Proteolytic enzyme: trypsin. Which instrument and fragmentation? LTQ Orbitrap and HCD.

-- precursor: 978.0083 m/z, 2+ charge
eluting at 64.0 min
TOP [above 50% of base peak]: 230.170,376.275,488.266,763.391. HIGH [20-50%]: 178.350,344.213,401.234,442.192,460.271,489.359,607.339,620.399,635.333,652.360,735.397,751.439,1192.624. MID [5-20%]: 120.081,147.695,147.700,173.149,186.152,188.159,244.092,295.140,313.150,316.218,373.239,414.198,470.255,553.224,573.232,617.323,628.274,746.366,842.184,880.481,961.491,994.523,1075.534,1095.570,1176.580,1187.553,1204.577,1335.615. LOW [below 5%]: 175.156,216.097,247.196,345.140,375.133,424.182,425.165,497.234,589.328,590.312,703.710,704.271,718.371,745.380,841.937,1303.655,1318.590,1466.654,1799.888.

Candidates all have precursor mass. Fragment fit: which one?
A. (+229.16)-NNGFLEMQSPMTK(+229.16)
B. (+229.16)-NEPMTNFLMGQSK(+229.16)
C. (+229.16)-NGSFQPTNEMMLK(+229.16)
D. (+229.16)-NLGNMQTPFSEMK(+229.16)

C, namely (+229.16)-NGSFQPTNEMMLK(+229.16).

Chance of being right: 0.99
Annotated peaks: 120.081: immonium F, 216.097: int. TN, 230.170: cleaved tag, 244.092: int. NE, 295.140: int. PTN-H2O, 313.150: int. PTN, 316.218: a1, 344.213: b1, 345.140: int. TNE, 373.239: a2, 375.133: int. NEM, 376.275: y1, 401.234: b2, 442.192: int. PTNE, 460.271: a3, 470.255: b3-H2O, 488.266: b3, 489.359: y2, 573.232: int. PTNEM, 607.339: a4, 617.323: b4-H2O, 620.399: y3, 635.333: b4, 704.271: int. PTNEMM, 735.397: a5, 745.380: b5-H2O, 746.366: b5-NH3, 751.439: y4, 763.391: b5, 880.481: y5, 961.491: b7, 994.523: y6, 1075.534: b8, 1095.570: y7, 1176.580: a9, 1187.553: b9-NH3, 1192.624: y8, 1204.577: b9, 1303.655: y9-NH3, 1318.590: b10-NH3, 1335.615: b10, 1466.654: b11